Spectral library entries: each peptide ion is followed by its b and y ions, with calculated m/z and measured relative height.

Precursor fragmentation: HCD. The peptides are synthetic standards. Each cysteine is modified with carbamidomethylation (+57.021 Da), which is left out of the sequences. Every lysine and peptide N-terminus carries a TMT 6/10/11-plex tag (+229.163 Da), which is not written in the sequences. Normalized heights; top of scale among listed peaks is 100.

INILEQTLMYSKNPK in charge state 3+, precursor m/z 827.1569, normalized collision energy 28
1325.765 = 20 <y7+>
1194.725 = 20 <y6+>
1154.698 = 20 <b8+>
1069.108 = 60 <y14++>
1041.614 = 20 <b7+>
1031.661 = 40 <y5+>
1004.071 = 60 <b13++>
955.545 = 40 <y12++>
947.050 = 20 <b12++>
940.567 = 20 <b6+>
899.003 = 40 <y11++>
834.481 = 20 <y10++>
812.508 = 60 <b5+>
683.465 = 40 <b4+>
663.386 = 20 <y7++>
597.866 = 40 <y6++>
587.371 = 40 <y3+>
570.381 = 40 <b3+>
516.334 = 20 <y5++>
473.328 = 100 <y2+>
457.297 = 40 <b2+>
376.276 = 20 <y1+>
343.254 = 60 <b1+>

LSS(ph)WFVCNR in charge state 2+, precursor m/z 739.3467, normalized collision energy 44
930.432 = 2 <b5+>
881.409 = 22 <y6+>
695.329 = 23 <y5+>
548.261 = 27 <y4+>
449.193 = 33 <y3+>
430.286 = 39 <b2+>
343.254 = 100 <b1+>
289.162 = 31 <y2+>
175.119 = 98 <y1+>

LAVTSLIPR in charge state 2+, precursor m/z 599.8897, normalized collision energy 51
856.525 = 7 <y8+>
814.524 = 3 <b6+>
785.488 = 3 <y7+>
701.440 = 43 <b5+>
686.420 = 5 <y6+>
614.407 = 58 <b4+>
585.372 = 6 <y5+>
513.360 = 59 <b3+>
498.340 = 5 <y4+>
414.291 = 100 <b2+>
385.256 = 8 <y3+>
343.254 = 63 <b1+>
272.172 = 60 <y2+>
175.119 = 76 <y1+>

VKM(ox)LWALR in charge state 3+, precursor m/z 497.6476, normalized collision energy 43
658.404 = 9 <y5+>
602.370 = 5 <b6++>
566.851 = 7 <b5++>
545.319 = 14 <y4+>
473.812 = 12 <b4++>
417.270 = 11 <b3++>
359.240 = 11 <y3+>
343.752 = 23 <b2++>
329.239 = 18 <b1+>
288.203 = 5 <y2+>
175.119 = 100 <y1+>

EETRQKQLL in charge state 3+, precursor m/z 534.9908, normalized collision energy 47
873.463 = 30 <b5+>
858.561 = 5 <y5+>
745.404 = 11 <b4+>
730.502 = 11 <y4+>
622.880 = 8 <y8++>
615.864 = 12 <b6++>
589.303 = 36 <b3+>
558.359 = 24 <y7++>
507.835 = 3 <y6++>
488.255 = 100 <b2+>
437.235 = 6 <b5++>
373.206 = 22 <b4++>
359.213 = 89 <b1+>
245.186 = 9 <y2+>
132.102 = 23 <y1+>

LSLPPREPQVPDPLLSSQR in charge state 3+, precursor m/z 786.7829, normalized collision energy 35
1558.879 = 2 <b12+>
1465.765 = 2 <y13+>
1346.799 = 3 <b10+>
1336.722 = 8 <y12+>
1247.731 = 2 <b9+>
1111.611 = 2 <y10+>
1092.615 = 3 <b18++>
1022.620 = 1 <b7+>
1012.542 = 16 <y9+>
1008.547 = 7 <y18++>
985.070 = 1 <b16++>
965.031 = 2 <y17++>
941.554 = 3 <b15++>
915.489 = 2 <y8+>
908.489 = 7 <y16++>
885.012 = 6 <b14++>
828.470 = 3 <b13++>
800.462 = 100 <y7+>
779.943 = 56 <b12++>
722.430 = 1 <b11++>
703.410 = 1 <y6+>
673.903 = 9 <b10++>
640.423 = 2 <b4+>
624.369 = 11 <b9++>
590.326 = 3 <y5+>
543.370 = 21 <b3+>
511.813 = 7 <b7++>
477.242 = 4 <y4+>
447.292 = 6 <b6++>
430.286 = 13 <b2+>
390.210 = 2 <y3+>
343.254 = 13 <b1+>
303.178 = 1 <y2+>
175.119 = 12 <y1+>

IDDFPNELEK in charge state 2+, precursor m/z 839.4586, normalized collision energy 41
1335.663 = 1 <y9+>
1220.636 = 1 <y8+>
1173.599 = 1 <b8+>
1105.609 = 4 <y7+>
1060.515 = 6 <b7+>
958.541 = 13 <y6+>
931.472 = 5 <b6+>
861.488 = 3 <y5+>
817.429 = 2 <b5+>
747.445 = 5 <y4+>
720.377 = 15 <b4+>
618.402 = 10 <y3+>
573.308 = 100 <b3+>
505.318 = 13 <y2+>
458.281 = 30 <b2+>
376.276 = 27 <y1+>
343.254 = 13 <b1+>

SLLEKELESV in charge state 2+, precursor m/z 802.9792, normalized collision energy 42
1288.756 = 4 <y9+>
1175.672 = 8 <y8+>
1062.588 = 9 <y7+>
933.545 = 18 <y6+>
744.440 = 8 <b9++>
700.924 = 38 <b8++>
672.413 = 76 <b4+>
636.402 = 35 <b7++>
579.860 = 95 <b6++>
543.370 = 66 <b3+>
515.339 = 20 <b5++>
430.286 = 92 <b2+>
317.202 = 100 <b1+>
205.118 = 7 <y2+>
118.086 = 3 <y1+>